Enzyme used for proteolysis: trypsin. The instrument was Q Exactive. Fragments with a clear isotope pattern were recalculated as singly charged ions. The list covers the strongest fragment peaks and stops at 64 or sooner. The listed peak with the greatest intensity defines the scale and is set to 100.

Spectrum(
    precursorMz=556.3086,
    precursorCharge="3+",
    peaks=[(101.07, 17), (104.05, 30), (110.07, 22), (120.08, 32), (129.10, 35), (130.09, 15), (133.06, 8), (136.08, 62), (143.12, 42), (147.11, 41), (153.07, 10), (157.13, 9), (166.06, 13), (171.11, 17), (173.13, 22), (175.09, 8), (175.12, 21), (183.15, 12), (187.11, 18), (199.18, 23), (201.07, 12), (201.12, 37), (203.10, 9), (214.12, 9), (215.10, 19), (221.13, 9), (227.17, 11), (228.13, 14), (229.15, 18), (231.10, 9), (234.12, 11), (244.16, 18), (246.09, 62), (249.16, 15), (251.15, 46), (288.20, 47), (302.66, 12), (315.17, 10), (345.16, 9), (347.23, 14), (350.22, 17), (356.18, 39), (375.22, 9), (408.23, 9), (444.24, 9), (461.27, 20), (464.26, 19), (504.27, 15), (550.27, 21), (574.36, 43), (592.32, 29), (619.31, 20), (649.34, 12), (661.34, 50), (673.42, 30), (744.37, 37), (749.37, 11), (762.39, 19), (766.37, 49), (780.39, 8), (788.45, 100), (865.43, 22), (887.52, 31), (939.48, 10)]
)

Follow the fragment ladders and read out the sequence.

The 3+ precursor ion, m/z 556.3086, has neutral mass 1665.904 Da.

y series, C-terminal end first, starting from the mass of water plus a proton (19.018):
y1 147.11: +128.09 = K
y3 347.23: +200.12 = possibly L/I + S, or T + V (order not shown)
y4 461.27: +114.04 = N
y5 574.36: +113.09 = L/I
y6 673.42: +99.06 = V
y7 788.45: +115.03 = D
y8 887.52: +99.07 = V
MH+ exceeds the last y ion by 779.39, corresponding to an unresolved gap

b ions in order from the N-terminus, measured from a proton (1.007):
b2 251.15: +250.14 = possibly H + L/I (order not shown)
b3 350.22: +99.07 = V
b4 464.26: +114.04 = N
b5 592.32: +128.06 = Q
b7 780.39: +188.07 = possibly G + M, or S + T (order not shown)

Combined: <gap 250.14>VNQ<gap 188.07>VDVLN<gap 200.12>K. These steps give only the mass of each gap. Leu and Ile weigh the same, so both are written L.

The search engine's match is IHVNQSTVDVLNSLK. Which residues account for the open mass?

IH accounts for the 250.14 gap (calc. 250.143).
ST accounts for the 188.07 gap (calc. 188.080).
SL accounts for the 200.12 gap (calc. 200.116).
The whole peptide comes to 1665.905 Da, against 1665.904 measured.

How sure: near certain
Annotation:
m/z 101.07: imm. Q
m/z 110.07: imm. H
m/z 129.10: y1-H2O
m/z 130.09: y1-NH3
m/z 147.11: y1
m/z 251.15: b2
m/z 315.17: internal LNS
m/z 347.23: y3
m/z 350.22: b3
m/z 444.24: y4-NH3
m/z 461.27: y4
m/z 464.26: b4
m/z 574.36: y5
m/z 592.32: b5
m/z 661.34: b6-H2O
m/z 673.42: y6
m/z 762.39: b7-H2O
m/z 780.39: b7
m/z 788.45: y7
m/z 887.52: y8